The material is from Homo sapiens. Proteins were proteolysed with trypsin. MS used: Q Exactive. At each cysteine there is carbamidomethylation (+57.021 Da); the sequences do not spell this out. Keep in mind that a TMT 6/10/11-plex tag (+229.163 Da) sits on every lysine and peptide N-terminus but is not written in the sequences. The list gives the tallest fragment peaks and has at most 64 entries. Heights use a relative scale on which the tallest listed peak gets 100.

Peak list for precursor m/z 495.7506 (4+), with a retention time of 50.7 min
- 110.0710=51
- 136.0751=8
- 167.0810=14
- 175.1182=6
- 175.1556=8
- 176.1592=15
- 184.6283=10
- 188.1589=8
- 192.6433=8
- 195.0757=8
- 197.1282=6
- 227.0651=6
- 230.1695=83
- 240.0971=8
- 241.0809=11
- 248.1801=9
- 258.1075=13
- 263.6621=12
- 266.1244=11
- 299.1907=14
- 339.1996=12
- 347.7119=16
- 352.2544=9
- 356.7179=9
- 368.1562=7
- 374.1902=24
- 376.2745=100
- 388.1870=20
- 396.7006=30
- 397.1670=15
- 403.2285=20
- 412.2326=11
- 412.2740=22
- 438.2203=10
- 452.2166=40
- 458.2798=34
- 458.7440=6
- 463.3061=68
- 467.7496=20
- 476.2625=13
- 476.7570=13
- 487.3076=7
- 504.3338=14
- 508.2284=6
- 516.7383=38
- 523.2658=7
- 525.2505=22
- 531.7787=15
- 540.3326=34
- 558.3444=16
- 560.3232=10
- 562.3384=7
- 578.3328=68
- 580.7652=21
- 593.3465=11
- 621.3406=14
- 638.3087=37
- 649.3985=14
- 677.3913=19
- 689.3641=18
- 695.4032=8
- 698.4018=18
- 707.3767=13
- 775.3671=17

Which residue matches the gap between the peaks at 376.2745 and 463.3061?
Spacing 87.0316 -> serine (S), residue mass 87.0320.

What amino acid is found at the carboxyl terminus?
Lysine (K)

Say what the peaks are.
376.2745 y(1) +K
463.3061 y(2) +S
578.3328 y(3) +D
707.3767 y(4) +E
397.1670 b(1) +S(ph)
638.3087 b(3) +LQ
775.3671 b(4) +H
388.1870 b(4)(2+)
452.2166 b(5)(2+) +Q
516.7383 b(6)(2+) +E
580.7652 b(7)(2+) +Q
560.3232 y(3)-H2O
689.3641 y(4)-H2O
412.2740 b(2)-H3PO4
540.3326 b(3)-H3PO4
677.3913 b(4)-H3PO4
339.1996 b(4)-H3PO4(2+)
403.2285 b(5)-H3PO4(2+)
467.7496 b(6)-H3PO4(2+)
508.2284 b(6)-NH3(2+)
531.7787 b(7)-H3PO4(2+)
240.0971 internal QE-H2O
258.1075 internal QE
266.1244 internal QH
110.0710 H immonium
230.1695 tag ion

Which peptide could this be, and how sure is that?
S(ph)LQHQEQLEDSK (very strong)

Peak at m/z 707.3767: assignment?
The signal at m/z 707.3767 is annotated y(4): the last 4 residues (EDSK), charge 1+.

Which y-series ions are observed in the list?
y1, y2, y3 and y4.